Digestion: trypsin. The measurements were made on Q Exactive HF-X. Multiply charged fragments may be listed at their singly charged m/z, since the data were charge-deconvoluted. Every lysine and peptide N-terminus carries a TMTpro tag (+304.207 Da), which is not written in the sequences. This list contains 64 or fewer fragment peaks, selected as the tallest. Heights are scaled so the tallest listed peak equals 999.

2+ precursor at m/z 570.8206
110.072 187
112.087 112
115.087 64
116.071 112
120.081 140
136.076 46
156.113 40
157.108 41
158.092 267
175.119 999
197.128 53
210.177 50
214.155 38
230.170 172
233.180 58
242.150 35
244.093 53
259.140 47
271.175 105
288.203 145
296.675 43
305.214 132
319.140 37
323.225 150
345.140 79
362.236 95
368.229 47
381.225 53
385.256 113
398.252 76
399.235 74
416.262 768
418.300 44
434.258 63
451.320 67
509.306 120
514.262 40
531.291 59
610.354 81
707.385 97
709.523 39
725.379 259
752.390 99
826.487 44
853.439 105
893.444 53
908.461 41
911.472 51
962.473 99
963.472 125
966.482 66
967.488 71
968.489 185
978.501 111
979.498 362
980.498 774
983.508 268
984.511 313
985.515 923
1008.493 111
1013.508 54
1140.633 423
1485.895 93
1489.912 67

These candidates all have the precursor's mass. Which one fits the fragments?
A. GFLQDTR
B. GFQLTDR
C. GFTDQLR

C, namely GFTDQLR. Matched ions (b and y): 3 for A, 3 for B and 9 for C.

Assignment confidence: 0.99
Identified fragments:
175.12 y1
416.26 y3
1140.63 precursor
158.09 y1-NH3
725.38 b4
288.20 y2
120.08 immonium F
305.21 intact tag
509.31 b2
112.09 immonium R-NH3
271.18 y2-NH3
853.44 b5
362.24 b1
610.35 b3
345.14 int. TDQ
398.25 y3-H2O
399.24 y3-NH3
531.29 y4
157.11 y1-H2O
514.26 y4-NH3